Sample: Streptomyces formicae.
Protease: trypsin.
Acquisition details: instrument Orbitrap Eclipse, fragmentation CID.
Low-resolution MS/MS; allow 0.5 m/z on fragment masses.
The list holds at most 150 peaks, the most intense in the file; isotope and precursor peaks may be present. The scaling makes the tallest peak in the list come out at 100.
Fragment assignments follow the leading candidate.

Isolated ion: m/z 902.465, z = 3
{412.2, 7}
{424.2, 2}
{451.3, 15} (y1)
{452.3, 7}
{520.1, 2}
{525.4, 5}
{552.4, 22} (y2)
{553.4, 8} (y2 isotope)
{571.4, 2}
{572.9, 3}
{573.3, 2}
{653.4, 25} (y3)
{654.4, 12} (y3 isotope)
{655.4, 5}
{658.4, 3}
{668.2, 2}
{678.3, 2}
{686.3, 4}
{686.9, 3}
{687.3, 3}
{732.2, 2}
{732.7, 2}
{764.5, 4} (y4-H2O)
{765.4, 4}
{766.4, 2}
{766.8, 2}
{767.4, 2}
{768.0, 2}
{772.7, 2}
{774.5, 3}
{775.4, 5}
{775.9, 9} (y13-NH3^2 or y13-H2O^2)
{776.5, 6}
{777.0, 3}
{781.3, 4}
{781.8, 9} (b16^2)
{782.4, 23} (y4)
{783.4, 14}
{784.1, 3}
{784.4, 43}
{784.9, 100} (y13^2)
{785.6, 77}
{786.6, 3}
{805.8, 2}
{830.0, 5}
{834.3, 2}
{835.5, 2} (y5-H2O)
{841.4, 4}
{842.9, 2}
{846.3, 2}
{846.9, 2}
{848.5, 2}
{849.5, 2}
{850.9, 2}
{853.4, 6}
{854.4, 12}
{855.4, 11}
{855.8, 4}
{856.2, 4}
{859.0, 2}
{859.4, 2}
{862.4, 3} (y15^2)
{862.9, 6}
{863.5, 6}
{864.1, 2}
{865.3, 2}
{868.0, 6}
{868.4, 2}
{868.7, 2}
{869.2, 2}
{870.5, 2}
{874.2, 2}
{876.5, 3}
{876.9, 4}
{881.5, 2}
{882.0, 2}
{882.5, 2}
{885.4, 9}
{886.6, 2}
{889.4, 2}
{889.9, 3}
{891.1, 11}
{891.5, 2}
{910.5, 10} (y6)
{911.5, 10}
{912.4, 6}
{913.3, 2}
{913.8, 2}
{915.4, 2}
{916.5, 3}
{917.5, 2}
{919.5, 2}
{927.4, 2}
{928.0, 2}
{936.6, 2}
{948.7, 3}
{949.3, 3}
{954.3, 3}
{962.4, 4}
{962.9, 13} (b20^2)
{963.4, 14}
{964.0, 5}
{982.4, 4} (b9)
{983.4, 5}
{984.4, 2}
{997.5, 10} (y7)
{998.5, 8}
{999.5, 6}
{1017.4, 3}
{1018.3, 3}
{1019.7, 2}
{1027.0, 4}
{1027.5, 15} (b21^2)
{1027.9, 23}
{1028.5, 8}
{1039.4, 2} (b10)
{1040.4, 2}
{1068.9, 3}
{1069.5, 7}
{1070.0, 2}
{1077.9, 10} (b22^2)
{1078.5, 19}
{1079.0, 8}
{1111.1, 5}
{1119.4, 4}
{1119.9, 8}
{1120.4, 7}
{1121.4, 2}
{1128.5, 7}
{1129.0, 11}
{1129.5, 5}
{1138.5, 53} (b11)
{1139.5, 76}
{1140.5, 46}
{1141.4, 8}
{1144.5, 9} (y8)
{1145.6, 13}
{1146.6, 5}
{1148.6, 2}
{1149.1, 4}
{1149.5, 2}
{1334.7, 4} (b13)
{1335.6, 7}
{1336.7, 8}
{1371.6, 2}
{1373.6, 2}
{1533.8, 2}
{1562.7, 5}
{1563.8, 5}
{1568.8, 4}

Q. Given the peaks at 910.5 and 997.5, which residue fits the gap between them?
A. Observed 87.0, residue mass 87.0, matched to serine (S).

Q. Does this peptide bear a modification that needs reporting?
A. Yes. Mods: a TMTpro tag on K24.

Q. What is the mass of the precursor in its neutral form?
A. 2704.373 Da, calculated as (m/z − 1.00728) × 3.

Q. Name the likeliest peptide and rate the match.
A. SDHAPFQQAGVPVGGIFSGAETTK(+304.21) (confidence 0.99)

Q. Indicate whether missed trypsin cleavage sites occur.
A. It has none.